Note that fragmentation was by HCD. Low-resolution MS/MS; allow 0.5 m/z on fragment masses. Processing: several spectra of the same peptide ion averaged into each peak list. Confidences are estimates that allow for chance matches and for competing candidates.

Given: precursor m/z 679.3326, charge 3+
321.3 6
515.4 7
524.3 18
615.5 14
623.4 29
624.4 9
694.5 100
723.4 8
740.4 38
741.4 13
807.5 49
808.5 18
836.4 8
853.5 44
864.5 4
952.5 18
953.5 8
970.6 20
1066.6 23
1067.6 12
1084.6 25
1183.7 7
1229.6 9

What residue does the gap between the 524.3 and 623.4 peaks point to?
The two peaks differ by 99.1; this matches valine (V), residue mass 99.1.

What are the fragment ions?
524.3 y4+, 623.4 y5+, 694.5 y6+, 807.5 y7+, 970.6 y8+, 1084.6 y9+, 1183.7 y10+, 740.4 b7+, 853.5 b8+, 1066.6 b10+, 1229.6 b11+, 615.5 b11++, 321.3 y2-NH3+, 723.4 b7-NH3+, 836.4 b8-NH3+, 624.4 y5+ iso1, 741.4 b7+ iso1, 808.5 y7+ iso1, 1067.6 b10+ iso1

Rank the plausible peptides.
NNHSTGEIVNYIAVDAYR (99%)

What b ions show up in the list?
b7, b8, b10 and b11.

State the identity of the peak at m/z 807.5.
That's y7+ at m/z 807.5, in other words the last 7 residues (IAVDAYR), charge 1+.